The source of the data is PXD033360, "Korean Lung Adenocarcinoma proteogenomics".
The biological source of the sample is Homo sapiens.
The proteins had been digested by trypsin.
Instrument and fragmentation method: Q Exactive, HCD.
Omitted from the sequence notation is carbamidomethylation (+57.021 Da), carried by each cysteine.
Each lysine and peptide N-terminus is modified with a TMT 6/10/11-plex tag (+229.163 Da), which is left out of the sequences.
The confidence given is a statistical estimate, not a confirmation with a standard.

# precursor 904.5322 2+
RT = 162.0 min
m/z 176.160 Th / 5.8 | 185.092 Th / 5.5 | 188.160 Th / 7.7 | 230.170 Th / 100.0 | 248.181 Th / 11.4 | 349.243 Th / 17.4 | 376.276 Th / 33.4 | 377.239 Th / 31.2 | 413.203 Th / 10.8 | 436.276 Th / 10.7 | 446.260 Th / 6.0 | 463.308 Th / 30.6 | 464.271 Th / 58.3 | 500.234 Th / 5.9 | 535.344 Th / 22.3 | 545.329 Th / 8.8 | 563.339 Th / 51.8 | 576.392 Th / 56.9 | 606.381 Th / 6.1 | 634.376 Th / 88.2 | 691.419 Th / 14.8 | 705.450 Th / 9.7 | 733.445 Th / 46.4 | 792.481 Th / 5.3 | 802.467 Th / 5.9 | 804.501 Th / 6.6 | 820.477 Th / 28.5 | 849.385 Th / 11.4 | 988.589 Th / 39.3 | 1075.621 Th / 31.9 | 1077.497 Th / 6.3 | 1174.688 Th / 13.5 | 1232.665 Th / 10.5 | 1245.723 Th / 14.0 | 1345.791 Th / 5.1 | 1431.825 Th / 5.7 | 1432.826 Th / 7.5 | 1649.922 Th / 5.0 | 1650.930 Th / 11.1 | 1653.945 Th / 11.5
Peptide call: FSVAVSPSLDLSK
P(correct): 99%
PTMs: only the fixed ones
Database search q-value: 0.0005
From protein: Filamin-A (FLNA, P21333)
Location: 961-973
Residues the ladder does not order: P7-S8
Assigned peaks: internal-SP 185.09, whole tag 230.17, a1 349.24, y1 376.28, b1 377.24, internal-PSLD 413.20, a2 436.28, b2-18 446.26, y2 463.31, b2 464.27, a3 535.34, b3-18 545.33, b3 563.34, y3 576.39, a4 606.38, b4 634.38, y4 691.42, a5 705.45, b5 733.45, a6 792.48, b6-18 802.47, y5 804.50, b6 820.48, y7 988.59, y8 1075.62, y9 1174.69, b10 1232.67, y10 1245.72, y12 1431.83, y12 13C 1432.83